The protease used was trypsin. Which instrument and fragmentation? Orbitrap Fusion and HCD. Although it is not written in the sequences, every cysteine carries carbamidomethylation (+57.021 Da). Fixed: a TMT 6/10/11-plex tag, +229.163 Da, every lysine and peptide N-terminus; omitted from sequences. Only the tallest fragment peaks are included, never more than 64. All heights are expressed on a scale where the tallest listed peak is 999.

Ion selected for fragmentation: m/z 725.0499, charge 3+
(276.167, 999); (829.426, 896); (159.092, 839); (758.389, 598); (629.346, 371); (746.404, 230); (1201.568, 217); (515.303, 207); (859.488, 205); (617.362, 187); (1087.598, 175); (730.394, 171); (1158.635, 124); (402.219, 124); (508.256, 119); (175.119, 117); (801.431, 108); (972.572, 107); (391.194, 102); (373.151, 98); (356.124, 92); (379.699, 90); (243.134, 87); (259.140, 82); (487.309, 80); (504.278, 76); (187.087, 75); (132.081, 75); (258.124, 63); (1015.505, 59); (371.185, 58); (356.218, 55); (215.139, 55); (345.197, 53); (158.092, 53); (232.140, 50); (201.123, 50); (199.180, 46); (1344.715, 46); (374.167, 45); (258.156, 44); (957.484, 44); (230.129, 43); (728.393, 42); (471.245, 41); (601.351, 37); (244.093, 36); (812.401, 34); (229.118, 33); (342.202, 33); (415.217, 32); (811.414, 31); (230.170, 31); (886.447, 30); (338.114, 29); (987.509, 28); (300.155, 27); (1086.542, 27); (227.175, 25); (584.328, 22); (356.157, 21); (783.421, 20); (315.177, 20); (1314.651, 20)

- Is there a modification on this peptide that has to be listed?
  Nope.

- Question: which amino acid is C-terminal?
  Residue: arginine (R).

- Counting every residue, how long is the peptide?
  It contains 17 residues.

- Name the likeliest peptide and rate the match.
  DGLNEAWADLLELIDTR
Confidence: confident, 99%

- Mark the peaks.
  m/z 175.119: y1
m/z 276.167: y2
m/z 391.194: y3
m/z 504.278: y4
m/z 617.362: y5
m/z 746.404: y6
m/z 859.488: y7
m/z 972.572: y8
m/z 1087.598: y9
m/z 1158.635: y10
m/z 1344.715: y11
m/z 345.197: b1
m/z 402.219: b2
m/z 515.303: b3
m/z 629.346: b4
m/z 758.389: b5
m/z 829.426: b6
m/z 1015.505: b7
m/z 1086.542: b8
m/z 1201.568: b9
m/z 1314.651: b10
m/z 158.092: y1-NH3
m/z 258.156: y2-H2O
m/z 259.140: y2-NH3
m/z 374.167: y3-NH3
m/z 728.393: y6-H2O
m/z 811.414: b6-H2O
m/z 812.401: b6-NH3
m/z 487.309: a3
m/z 601.351: a4
m/z 730.394: a5
m/z 801.431: a6
m/z 987.509: a7
m/z 199.180: LL-CO internal
m/z 201.123: DL-CO internal
m/z 215.139: LE-CO internal
m/z 227.175: LL internal
m/z 229.118: DL internal
m/z 230.129: AW-CO internal
m/z 243.134: LE internal
m/z 244.093: NE internal
m/z 258.124: AW internal
m/z 300.155: ADL internal
m/z 342.202: DLL internal
m/z 356.218: LLE internal
m/z 373.151: WAD internal
m/z 471.245: DLLE internal
m/z 159.092: immonium W
m/z 230.170: intact tag

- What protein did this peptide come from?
  Spectrin beta chain (Sptbn1, A6JQC5), residues 1781 to 1797.

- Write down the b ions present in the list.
  b1, b2, b3, b4, b5, b6, b7, b8, b9 and b10.